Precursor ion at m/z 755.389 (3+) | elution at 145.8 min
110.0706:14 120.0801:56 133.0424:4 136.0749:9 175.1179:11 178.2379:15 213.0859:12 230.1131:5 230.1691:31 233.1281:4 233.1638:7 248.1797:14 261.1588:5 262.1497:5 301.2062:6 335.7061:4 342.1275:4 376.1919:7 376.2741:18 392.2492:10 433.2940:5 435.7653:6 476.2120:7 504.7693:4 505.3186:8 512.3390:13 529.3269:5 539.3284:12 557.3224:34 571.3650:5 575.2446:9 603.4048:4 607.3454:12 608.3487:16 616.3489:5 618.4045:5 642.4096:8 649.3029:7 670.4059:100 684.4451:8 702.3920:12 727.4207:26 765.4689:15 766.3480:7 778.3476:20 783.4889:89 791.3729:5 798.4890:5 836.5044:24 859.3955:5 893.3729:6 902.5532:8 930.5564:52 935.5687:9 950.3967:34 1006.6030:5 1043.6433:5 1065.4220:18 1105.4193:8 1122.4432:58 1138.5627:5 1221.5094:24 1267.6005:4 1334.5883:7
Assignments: y1 +R = 175.12, y2 +S = 262.15, y3 +N = 376.19, y5 +C[+57.0215]L = 649.30, y6 +E = 778.35, y7 +D = 893.37, y8 +G = 950.40, y9 +D = 1065.42, y10 +G = 1122.44, y11 +V = 1221.51, y12 +I = 1334.59, b1 +[+229.1629]-A = 301.21, b4 +QGA = 557.32, b5 +I = 670.41, b6 +L = 783.49, b7 +F = 930.56, b8 +I = 1043.64, y10-NH3 = 1105.42, a4 = 529.33, a5 = 642.41, internal LF-CO = 233.16, internal LF = 261.16, imm F = 120.08, imm C(cam) = 133.04, tag ion = 230.17
Candidate sequences:
- [+229.1629]-AQGAILFIVGDGDEC[+57.0215]LNSR | 0.99
Molecular formula: C94[13C]4H159N26[15N]O32S

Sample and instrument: The material is from Felis catus. Experimental condition: material: kidney cortex. Digest: trypsin. Tandem mass spectra were obtained on Orbitrap Fusion Lumos.